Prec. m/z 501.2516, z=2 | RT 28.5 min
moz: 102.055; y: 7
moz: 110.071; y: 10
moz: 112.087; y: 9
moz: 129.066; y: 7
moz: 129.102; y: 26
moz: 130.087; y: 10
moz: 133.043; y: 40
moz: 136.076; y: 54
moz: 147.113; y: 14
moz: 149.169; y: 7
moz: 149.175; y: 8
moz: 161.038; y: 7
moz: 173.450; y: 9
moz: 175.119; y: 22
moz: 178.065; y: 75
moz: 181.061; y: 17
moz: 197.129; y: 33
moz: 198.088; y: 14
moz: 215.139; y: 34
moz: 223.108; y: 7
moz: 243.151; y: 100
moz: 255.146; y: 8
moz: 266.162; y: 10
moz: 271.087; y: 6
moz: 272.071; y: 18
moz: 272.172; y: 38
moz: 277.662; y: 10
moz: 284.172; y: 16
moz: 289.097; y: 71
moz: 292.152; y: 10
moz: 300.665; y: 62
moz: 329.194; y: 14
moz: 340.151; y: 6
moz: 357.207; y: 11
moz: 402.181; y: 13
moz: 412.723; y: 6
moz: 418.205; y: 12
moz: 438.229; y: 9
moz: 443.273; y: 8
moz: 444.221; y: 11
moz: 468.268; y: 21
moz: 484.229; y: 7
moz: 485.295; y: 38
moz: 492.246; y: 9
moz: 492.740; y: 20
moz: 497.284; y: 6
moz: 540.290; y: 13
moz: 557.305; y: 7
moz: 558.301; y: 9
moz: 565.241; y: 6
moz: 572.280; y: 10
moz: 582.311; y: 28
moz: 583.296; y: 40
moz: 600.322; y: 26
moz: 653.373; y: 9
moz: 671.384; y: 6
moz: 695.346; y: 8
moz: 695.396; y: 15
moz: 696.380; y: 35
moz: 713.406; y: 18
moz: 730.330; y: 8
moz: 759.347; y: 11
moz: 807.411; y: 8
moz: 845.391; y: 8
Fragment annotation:
175.119 y1 +R
272.172 y2 +P
485.295 y4 +GR
243.151 y4 2+
600.322 y5 +D
300.665 y5 2+
713.406 y6 +L
357.207 y6 2+
289.097 b2 +C[Carbamidomethyl]Q
402.181 b3 +L
730.330 b6 +DGR
255.146 y2-NH3
468.268 y4-NH3
582.311 y5-H2O
583.296 y5-NH3
292.152 y5-NH3 2+
695.396 y6-H2O
696.380 y6-NH3
412.723 y7-NH3 2+
271.087 b2-H2O
272.071 b2-NH3
133.043 a1
492.246 prec-H2O 2+
492.740 prec-NH3 2+
112.087 imm. R-NH3
Candidate peptides: {"C[Carbamidomethyl]QLDGRPR": "99%"}
PTMs: carbamidomethylation on C1 | Mass error: +1.4 ppm | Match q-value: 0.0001 | Species: Fusobacterium nucleatum | Residues the ladder does not order: C1-Q2, G5-R6

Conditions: The sample analysed here came from Fusobacterium nucleatum subsp. nucleatum ATCC 23726. Sample conditions: strain: ATCC 23726; material: cells; genome: NZ_CP028109.1. Peptides were produced with trypsin as the protease. Run on Orbitrap Fusion, fragmented with HCD.